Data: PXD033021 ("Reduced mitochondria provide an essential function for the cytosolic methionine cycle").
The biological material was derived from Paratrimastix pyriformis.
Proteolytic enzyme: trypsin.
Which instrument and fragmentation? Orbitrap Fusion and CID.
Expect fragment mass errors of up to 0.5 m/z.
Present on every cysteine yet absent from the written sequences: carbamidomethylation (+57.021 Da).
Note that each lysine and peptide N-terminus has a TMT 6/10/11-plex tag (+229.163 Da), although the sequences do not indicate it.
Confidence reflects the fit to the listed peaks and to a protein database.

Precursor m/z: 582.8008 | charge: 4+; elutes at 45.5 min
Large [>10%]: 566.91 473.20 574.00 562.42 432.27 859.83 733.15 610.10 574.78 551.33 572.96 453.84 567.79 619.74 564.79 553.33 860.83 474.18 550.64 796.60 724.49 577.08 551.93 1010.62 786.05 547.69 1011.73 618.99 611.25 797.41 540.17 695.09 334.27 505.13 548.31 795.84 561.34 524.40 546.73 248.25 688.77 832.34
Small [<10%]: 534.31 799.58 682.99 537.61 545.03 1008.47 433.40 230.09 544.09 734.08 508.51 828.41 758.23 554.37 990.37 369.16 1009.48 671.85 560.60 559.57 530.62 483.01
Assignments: 473.20: y2, 859.83: b15^2 or y14^2, 474.18: y2 iso1, 786.05: y13^2, 618.99: b9^2, 540.17: b3, 334.27: y4^2, 524.40: y13^3, 546.73: y9^2, 682.99: b11^2, 758.23: b5, 483.01: y7^2
Putative IDs:
1) NPVAM(+15.99)PDHEGAPAEGHPK (firm, 99%)
Monoisotopic mass: 2327.1734 Da | Error: +0.3 ppm | Bond coverage: 6 of 17 | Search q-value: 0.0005 | From protein: DOCK family protein (PAPYR_8545, A0ABQ8UEL1) | Taxon: Paratrimastix pyriformis | Measured neutral mass: 2327.174 Da | Order taken from the database: N1-V3, A4-M5, P6-E9, G10-A11, P12-E14, G15-H16, P17-K18